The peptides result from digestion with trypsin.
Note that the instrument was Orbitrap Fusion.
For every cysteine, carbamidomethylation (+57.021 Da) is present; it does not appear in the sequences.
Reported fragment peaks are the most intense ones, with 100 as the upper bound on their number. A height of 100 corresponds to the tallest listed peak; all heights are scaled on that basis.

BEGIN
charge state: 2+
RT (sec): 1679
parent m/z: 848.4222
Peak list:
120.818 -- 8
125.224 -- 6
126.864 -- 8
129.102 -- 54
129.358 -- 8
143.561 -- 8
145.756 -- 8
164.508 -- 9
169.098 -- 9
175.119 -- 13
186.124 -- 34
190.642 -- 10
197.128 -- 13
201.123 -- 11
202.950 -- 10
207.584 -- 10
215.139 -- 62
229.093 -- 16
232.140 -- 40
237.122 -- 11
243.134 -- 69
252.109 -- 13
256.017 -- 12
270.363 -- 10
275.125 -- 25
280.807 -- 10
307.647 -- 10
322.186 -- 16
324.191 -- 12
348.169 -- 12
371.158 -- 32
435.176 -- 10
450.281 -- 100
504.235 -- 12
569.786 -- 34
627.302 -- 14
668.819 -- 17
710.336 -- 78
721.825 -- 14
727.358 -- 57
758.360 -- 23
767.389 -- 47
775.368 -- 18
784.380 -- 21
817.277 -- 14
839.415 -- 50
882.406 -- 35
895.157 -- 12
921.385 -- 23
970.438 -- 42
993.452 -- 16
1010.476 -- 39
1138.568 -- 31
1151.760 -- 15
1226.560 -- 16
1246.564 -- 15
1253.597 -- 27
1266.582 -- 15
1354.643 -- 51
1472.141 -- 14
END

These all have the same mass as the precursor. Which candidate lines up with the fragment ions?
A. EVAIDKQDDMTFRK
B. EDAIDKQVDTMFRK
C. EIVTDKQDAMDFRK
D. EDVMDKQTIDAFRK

C.

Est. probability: 99%
Matched peaks:
129.102: y1-H2O
201.123: int. VT
215.139: a2
243.134: b2
324.191: b3-H2O
450.281: y3
569.786: y9^2
627.302: y10^2
668.819: y11-H2O^2
727.358: y12^2
767.389: y6
775.368: b13^2
839.415: p-H2O^2
882.406: y7
993.452: y8-NH3
1010.476: y8
1138.568: y9
1246.564: b11
1253.597: y10
1354.643: y11